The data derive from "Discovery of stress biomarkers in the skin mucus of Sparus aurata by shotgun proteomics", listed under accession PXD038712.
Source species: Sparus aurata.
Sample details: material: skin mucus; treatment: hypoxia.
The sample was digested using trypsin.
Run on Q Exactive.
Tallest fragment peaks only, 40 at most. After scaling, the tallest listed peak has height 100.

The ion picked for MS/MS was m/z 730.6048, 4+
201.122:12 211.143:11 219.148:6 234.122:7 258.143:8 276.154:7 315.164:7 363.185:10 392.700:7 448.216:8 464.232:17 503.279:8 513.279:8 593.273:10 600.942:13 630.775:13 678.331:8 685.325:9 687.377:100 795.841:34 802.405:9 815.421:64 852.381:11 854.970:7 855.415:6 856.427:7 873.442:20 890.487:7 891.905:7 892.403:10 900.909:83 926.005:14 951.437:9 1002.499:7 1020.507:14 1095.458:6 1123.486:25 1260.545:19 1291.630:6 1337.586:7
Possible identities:
- IGYNPASVAFVPISGWHGDNMLETSEK (0.99)
Formula: C131H195N33O41S
Monoisotopic mass: 2918.3909 Da
Mass error: -0.3 ppm
Share of listed intensity explained: 58%
Neutral mass: 2918.390 Da
Order taken from the database: I1-N4, P5-V8, S14-W16, G18-D19, N20-L22, E26-K27
Fragment matches: {"900.909": "y16^2+", "795.841": "y14^2+", "1123.486": "y10", "873.442": "b9", "1260.545": "y11", "464.232": "y4", "1020.507": "b10", "600.942": "y16^3+", "630.775": "y11^2+", "201.122": "IS internal", "211.143": "PI internal", "852.381": "y15^2+", "593.273": "y5", "892.403": "y16-NH3^2+", "363.185": "y3", "802.405": "b8", "685.325": "b7-H2O", "951.437": "y8", "678.331": "PISGWH internal", "448.216": "b4", "258.143": "y2-H2O", "891.905": "y16-H2O^2+", "276.154": "y2", "1002.499": "b10-H2O"}